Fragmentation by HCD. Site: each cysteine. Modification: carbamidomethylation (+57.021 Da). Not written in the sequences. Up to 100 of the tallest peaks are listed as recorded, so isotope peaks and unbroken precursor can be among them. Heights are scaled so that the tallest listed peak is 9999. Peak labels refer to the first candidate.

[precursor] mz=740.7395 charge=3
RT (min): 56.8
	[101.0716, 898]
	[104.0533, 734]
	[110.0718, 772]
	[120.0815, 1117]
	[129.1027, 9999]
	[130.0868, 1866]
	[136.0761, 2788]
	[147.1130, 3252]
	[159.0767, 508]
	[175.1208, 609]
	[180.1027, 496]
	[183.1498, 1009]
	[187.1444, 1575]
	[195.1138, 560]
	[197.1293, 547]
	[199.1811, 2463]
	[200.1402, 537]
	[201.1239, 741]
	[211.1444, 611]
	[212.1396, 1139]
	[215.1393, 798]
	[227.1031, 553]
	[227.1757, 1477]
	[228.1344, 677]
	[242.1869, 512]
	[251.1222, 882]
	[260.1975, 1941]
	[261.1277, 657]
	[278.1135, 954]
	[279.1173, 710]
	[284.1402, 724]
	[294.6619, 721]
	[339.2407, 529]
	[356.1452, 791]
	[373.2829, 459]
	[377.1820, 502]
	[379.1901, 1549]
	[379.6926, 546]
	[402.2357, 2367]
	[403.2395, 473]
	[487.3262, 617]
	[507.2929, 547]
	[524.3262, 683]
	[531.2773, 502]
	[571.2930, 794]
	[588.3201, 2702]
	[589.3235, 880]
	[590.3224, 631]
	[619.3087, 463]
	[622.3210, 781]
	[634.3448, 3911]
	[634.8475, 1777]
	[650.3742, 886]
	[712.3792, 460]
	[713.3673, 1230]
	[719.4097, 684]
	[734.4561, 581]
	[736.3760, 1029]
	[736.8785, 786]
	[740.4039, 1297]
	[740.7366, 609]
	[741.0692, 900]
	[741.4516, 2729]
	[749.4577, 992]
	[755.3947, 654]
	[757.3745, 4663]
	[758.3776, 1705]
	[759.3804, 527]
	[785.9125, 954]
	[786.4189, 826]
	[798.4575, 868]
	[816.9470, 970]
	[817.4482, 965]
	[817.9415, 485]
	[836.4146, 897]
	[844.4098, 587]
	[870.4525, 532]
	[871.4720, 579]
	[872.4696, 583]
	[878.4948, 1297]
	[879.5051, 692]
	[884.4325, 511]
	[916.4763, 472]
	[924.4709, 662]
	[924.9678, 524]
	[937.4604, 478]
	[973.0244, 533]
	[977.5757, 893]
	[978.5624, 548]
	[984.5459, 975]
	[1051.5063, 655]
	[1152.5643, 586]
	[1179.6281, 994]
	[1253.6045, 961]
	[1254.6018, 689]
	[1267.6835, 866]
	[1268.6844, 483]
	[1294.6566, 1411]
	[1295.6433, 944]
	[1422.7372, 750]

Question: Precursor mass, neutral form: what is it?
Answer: Mass (neutral) 2219.197 Da, computed as (m/z − 1.00728) × 3.

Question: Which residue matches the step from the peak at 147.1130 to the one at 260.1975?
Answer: The observed gap, 113.0845, agrees with the residue mass of leucine or isoleucine (L/I), 113.0841.

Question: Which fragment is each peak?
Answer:
| m/z | ion |
|---|---|
| 147.1130 | y1 |
| 260.1975 | y2 |
| 373.2829 | y3 |
| 187.1444 | y3^2 |
| 487.3262 | y4 |
| 749.4577 | y6 |
| 878.4948 | y7 |
| 977.5757 | y8 |
| 1179.6281 | y10 |
| 1294.6566 | y11 |
| 1422.7372 | y12 |
| 816.9470 | y14^2 |
| 973.0244 | y17^2 |
| 195.1138 | b3^2 |
| 588.3201 | b5 |
| 294.6619 | b5^2 |
| 798.4575 | b7 |
| 622.3210 | b11^2 |
| 736.3760 | b13^2 |
| 785.9125 | b14^2 |
| 924.4709 | b16^2 |
| 129.1027 | y1-18 |
| 130.0868 | y1-17 |
| 242.1869 | y2-18 |
| 872.4696 | y15-17^2 |
| 212.1396 | b2-64 |
| 571.2930 | b5-17 |
| 734.4561 | b7-64 |
| 719.4097 | p-64^3 |
| 740.7366 | p^3 |
| 339.2407 | int. PLK |
| 377.1820 | int. VYN |
| 101.0716 | immonium Q |
| 104.0533 | immonium M |
| 136.0761 | immonium Y |
| 589.3235 | b5 13C |
| 590.3224 | b5 13C2 |
| 736.8785 | b13^2 13C |
| 741.0692 | p^3 13C |
| 786.4189 | b14^2 13C |
| 817.4482 | y14^2 13C |
| 879.5051 | y7 13C |
| 924.9678 | b16^2 13C |

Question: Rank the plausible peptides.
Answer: KM[Oxidation]LAQPLKDSDVEVYNIIK
ID confidence: secure

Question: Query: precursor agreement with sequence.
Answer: Calculated m/z: 740.7363; error: +4.3 ppm.

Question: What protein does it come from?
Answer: Serine hydroxymethyltransferase, cytosolic (SHMT1, P34896), residues 20 to 38.

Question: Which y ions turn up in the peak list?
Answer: y1, y2, y3, y4, y6, y7, y8, y10, y11, y12, y14 and y17.